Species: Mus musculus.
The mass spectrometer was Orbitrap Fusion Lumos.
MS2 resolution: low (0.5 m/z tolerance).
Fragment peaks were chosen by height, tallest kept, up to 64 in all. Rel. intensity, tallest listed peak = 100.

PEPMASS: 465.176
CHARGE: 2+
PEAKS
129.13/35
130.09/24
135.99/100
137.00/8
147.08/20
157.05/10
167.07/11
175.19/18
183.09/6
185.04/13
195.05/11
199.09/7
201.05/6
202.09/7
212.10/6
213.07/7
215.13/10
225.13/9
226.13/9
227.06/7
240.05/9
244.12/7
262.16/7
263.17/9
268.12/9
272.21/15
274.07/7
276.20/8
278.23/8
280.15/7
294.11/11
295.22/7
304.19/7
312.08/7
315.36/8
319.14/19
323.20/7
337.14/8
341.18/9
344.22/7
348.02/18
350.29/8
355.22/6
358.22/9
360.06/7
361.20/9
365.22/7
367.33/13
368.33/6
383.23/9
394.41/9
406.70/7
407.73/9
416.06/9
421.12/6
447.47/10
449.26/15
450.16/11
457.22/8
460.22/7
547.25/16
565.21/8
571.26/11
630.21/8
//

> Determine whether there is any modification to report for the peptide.
Yes, namely phosphorylation on T3.

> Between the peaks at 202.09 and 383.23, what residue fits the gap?
The gap comes to 181.14. The residue that fits is threonine (T) with phosphorylation, residue mass 181.01.

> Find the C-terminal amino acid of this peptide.
It is lysine (K).

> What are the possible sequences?
SNT[Phospho]PMGDK (95%)

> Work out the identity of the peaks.
147.08 y1
262.16 y2
319.14 y3
450.16 y4
547.25 y5
274.07 y5²⁺
202.09 b2
383.23 b3
129.13 y1-H2O
244.12 y2-H2O
630.21 y6-H3PO4
185.04 b2-NH3